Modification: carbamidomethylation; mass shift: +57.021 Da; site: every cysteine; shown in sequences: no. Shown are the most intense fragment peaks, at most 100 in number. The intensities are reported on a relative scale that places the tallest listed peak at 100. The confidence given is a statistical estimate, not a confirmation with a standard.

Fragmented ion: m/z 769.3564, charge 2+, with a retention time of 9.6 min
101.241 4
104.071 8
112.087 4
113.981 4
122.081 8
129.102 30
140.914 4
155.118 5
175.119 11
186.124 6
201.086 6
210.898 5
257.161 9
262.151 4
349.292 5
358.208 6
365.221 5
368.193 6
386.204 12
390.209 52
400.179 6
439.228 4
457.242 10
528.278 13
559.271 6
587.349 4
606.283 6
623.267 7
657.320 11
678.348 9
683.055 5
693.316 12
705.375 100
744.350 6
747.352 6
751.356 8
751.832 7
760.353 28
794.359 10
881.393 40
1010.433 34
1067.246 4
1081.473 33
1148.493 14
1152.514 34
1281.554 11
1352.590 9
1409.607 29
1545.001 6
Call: KGAEAAESTSTDGASR, probability 99%
Chemical formula: C59H100N20O28; Precursor mass error: -2.2 ppm; Intensity explained: 61%; Bond coverage: 13 of 15; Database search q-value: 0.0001; Neutral mass: 1536.698 Da
What each peak is: y4 at 390.21, y9 at 881.39, y10 at 1010.43, y12 at 1152.51, y11 at 1081.47, y15 at 1409.61, parent-H2O 2+ at 760.35, b6 at 528.28, b4 at 386.20, y7 at 693.32, b7 at 657.32, y1 at 175.12, y13 at 1281.55, b5 at 457.24, y8 at 794.36, y14 at 1352.59, b3 at 257.16, b8 at 744.35, y6 at 606.28, a4 at 358.21, b2 at 186.12, b4-H2O at 368.19, internal AE at 201.09, b5-H2O at 439.23, imm(R-NH3) at 112.09, y2 at 262.15

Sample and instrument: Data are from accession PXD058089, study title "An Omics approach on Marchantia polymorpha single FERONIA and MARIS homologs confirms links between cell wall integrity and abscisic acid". This one is from Marchantia polymorpha. The sample: run type: fraction series; material: thallus with rhizoids; pooled conditions: Tak-1, Tak-2, Mpfer-1, Mpmri-1; extract: strong cation exchange fractionation; fraction: SCX fraction 6. Digested with trypsin. Spectra were acquired by HCD fragmentation; the instrument was Q Exactive Plus.